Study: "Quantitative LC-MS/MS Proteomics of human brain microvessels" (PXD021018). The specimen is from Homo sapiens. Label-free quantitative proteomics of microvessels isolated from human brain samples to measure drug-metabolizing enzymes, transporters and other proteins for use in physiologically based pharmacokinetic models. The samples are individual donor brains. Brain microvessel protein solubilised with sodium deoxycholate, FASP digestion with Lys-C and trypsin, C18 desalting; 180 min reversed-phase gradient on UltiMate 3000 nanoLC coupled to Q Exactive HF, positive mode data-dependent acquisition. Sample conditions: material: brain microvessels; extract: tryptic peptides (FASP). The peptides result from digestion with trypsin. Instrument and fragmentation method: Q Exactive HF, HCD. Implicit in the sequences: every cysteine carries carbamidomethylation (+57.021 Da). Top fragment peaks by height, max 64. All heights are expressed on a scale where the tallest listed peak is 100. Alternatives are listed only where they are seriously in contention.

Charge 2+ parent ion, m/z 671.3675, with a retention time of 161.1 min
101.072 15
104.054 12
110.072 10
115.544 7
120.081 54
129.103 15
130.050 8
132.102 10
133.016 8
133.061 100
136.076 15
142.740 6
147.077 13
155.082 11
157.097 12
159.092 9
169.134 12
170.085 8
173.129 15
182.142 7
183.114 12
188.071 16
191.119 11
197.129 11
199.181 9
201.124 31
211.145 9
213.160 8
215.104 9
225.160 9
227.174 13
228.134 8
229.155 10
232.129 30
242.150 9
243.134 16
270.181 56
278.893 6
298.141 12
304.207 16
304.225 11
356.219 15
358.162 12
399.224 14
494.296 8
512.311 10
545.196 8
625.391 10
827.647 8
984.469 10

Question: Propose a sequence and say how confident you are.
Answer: GVLLEIEDLQVN
Conf.: 99%

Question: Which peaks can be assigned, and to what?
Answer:
133.061,y(1)
232.129,y(2)
157.097,b(2)
270.181,b(3)
512.311,b(5)
625.391,b(6)
215.104,y(2)-NH3
494.296,b(5)-H2O
129.103,a(2)
356.219,LLE internal
358.162,IED internal
101.072,imm. Q

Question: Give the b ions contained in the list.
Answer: b2, b3, b5 and b6.

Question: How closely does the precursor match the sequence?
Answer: Since the calculated m/z is 671.3666, the error works out to +1.3 ppm.